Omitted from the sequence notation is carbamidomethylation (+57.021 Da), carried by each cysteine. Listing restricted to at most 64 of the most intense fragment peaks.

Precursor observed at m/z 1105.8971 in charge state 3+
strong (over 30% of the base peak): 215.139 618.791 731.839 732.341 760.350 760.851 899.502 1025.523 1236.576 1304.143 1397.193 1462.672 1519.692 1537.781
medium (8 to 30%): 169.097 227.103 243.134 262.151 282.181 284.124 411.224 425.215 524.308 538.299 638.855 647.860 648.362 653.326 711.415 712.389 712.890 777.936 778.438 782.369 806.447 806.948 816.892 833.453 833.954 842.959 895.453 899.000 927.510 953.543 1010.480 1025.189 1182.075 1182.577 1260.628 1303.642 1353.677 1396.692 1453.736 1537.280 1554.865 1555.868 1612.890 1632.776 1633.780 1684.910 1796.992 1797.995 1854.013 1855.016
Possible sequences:
#1 EIPALSVSRPQTGLSFLGPEPEDLEDLYSR (confidence 98%)
Calculated mass: 3314.6671 Da
Mass error: +0.7 ppm
Backbone bonds with an ion: 16 of 29
Protein match: 26S proteasome regulatory subunit 6B (PSMC4, P43686)
Location: 14-43
Specificity: one end was not made by the enzyme
Explained peaks: y13 at 1519.692, y10 at 1236.576, y28^3 13C at 1025.523, y12 at 1462.672, y13^2 13C at 760.851, y13^2 at 760.350, y12^2 13C at 732.341, y25^2 13C at 1397.193, y12^2 at 731.839, y10^2 at 618.791, a2 at 215.139, b17^2 13C at 899.502, y23^2 13C at 1304.143, b9 at 953.543, b17 13C at 1797.995, y21^2 13C at 1182.577, b18 13C at 1855.016, y28^3 at 1025.189, b18^2 at 927.510, b17 at 1796.992, b17^2 at 899.000, y7 at 895.453, y25^2 at 1396.692, b18 at 1854.013, y14 13C at 1633.780, y14^2 at 816.892, y28^2 at 1537.280, b16-H2O^2 13C at 833.954, y4 at 538.299, PE internal at 227.103, y14 at 1632.776, PA internal at 169.097, y8 at 1010.480, b16-H2O^2 at 833.453, IPA internal at 282.181, y3 at 425.215, b2 at 243.134, b4 at 411.224, b5 at 524.308, y5 at 653.326, y2 at 262.151, y21^2 at 1182.075, GPE internal at 284.124, y23^2 at 1303.642, y6 at 782.369

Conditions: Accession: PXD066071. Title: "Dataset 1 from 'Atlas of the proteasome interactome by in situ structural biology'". The specimen is from Homo sapiens. The protein sample was treated with trypsin for digestion. Instrument: Orbitrap Eclipse.